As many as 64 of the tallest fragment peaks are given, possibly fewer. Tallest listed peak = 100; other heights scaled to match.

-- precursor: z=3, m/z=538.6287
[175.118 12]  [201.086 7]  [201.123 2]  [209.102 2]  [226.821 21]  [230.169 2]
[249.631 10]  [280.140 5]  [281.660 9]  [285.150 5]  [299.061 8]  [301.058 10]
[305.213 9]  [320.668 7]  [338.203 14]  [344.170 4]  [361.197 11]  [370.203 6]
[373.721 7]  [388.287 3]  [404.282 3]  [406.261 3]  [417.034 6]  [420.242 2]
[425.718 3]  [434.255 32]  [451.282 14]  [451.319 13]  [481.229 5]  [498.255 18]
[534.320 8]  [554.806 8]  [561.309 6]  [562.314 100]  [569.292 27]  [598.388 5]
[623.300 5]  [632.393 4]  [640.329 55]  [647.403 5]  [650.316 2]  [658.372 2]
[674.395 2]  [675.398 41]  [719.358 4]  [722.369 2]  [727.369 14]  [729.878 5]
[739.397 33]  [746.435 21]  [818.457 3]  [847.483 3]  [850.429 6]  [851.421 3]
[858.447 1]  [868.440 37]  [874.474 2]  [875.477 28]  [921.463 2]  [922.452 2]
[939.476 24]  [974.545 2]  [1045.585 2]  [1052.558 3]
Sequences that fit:
#1 [+304.2071]-EQLAEVAAHWR - secure
Molecular formula: C66[13C]7H113N19[15N]2O20 | Mass error: -0.2 ppm | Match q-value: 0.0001
Assignments:
y1	175.118
y2	361.197
y3	498.255
y3²⁺	249.631
y4	569.292
y4²⁺	285.150
y5	640.329
y5²⁺	320.668
y6	739.397
y6²⁺	370.203
y7	868.440
y8	939.476
y9	1052.558
b1	434.255
b2	562.314
b3	675.398
b4	746.435
b5	875.477
b6	974.545
b7	1045.585
y2-NH3	344.170
y3-NH3	481.229
y5-NH3	623.300
y6-NH3	722.369
y7-H2O	850.429
y7-NH3	851.421
y7-H2O²⁺	425.718
y8-H2O	921.463
y8-NH3	922.452
b3-NH3	658.372
b5-NH3	858.447
a1	406.261
a2	534.320
a3	647.403
a5	847.483
AE internal	201.086
AH internal	209.102
AAH internal	280.140
tag ion	305.213

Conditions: Protease used: trypsin. Acquisition instrument: Orbitrap Fusion Lumos.